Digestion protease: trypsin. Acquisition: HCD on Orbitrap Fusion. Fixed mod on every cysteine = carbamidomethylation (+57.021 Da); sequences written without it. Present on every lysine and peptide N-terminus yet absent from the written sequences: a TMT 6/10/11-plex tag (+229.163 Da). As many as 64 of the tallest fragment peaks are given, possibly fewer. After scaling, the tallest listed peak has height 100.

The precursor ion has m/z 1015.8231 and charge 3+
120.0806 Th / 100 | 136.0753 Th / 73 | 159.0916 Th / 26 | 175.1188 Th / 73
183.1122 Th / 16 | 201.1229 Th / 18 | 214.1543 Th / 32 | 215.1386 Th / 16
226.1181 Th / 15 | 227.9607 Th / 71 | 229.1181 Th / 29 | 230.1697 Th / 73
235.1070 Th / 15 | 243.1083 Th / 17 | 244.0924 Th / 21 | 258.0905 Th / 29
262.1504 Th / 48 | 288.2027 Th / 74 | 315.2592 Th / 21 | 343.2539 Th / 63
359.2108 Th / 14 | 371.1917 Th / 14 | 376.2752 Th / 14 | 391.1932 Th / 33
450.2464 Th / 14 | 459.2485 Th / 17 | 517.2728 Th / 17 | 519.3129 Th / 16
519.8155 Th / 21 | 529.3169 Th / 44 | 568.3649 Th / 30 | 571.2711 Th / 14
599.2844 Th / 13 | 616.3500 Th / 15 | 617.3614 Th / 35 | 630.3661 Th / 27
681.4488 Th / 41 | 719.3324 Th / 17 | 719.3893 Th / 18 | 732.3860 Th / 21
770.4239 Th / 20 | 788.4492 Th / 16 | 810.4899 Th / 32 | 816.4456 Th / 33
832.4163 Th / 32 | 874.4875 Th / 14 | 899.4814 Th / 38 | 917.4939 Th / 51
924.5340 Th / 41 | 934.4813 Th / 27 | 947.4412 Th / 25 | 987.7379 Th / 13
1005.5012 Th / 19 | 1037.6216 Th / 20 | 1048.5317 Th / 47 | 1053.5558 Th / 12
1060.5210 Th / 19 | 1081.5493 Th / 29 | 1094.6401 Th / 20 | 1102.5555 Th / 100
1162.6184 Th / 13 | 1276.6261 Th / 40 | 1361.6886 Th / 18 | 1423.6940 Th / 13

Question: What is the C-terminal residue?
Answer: R (arginine).

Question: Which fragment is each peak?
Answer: 120.08 = imm(F) | 136.08 = imm(Y) | 159.09 = imm(W) | 175.12 = y1 | 201.12 = internal ID-CO | 215.14 = internal IT | 226.12 = internal QP | 229.12 = internal ID | 230.17 = whole tag | 243.11 = internal NQ | 258.09 = internal PC | 262.15 = y2 | 359.21 = b1 | 391.19 = y3 | 529.32 = b3 | 599.28 = internal PCIDL | 617.36 = y5 | 630.37 = b4 | 732.39 = y6 | 788.45 = a5 | 816.45 = b5 | 899.48 = b6-H2O | 917.49 = b6 | 1005.50 = y8 | 1048.53 = b7 | 1102.56 = y9

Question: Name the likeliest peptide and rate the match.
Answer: EGITWTMIDFYDNQPCIDLIESR, probability 99%

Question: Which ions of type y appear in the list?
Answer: y1, y2, y3, y5, y6, y8 and y9.

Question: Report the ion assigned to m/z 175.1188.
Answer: The peak at m/z 175.1188 belongs to y1, i.e. the last residue (R), charge 1+.